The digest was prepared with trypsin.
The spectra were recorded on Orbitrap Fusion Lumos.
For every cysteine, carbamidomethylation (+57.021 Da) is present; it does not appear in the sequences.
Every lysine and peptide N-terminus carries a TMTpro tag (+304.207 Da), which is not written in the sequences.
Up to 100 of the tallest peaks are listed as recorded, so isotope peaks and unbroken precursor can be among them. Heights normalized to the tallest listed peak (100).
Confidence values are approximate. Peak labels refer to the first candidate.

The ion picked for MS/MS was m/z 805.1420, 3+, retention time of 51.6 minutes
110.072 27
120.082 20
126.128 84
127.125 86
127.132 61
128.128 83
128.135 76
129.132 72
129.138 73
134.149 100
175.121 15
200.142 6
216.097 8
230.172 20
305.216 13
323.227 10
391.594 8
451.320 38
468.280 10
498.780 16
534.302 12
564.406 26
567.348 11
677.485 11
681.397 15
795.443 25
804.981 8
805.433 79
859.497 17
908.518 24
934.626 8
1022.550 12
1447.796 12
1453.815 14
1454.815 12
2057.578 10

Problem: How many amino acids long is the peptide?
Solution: 16 amino acid residues.

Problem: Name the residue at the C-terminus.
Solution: Lysine, i.e. K.

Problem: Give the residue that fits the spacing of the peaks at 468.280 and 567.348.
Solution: The spacing of 99.068 matches valine (V), whose residue mass is 99.068.

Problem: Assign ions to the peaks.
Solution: reporter at 126.128, reporter at 127.125, reporter at 127.132, reporter at 128.128, reporter at 128.135, reporter at 129.132, reporter at 129.138, reporter at 134.149, int(NT) at 216.097, tag ion at 305.216, y_1 at 451.320, b_1 at 468.280, y_2 at 564.406, b_2 at 567.348, y_3 at 677.485, b_3 at 681.397, b_4 at 795.443, b_5 at 908.518, y_6 at 934.626, b_6 at 1022.550

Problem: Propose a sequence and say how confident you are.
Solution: YVNNLNTDQLSVALLK - 99%

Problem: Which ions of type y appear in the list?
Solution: y1, y2, y3 and y6.

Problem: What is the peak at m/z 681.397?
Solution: The peak at m/z 681.397 is assigned to b_3, which represents the first 3 residues (YVN), charge 1+.

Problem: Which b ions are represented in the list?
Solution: b1, b2, b3, b4, b5 and b6.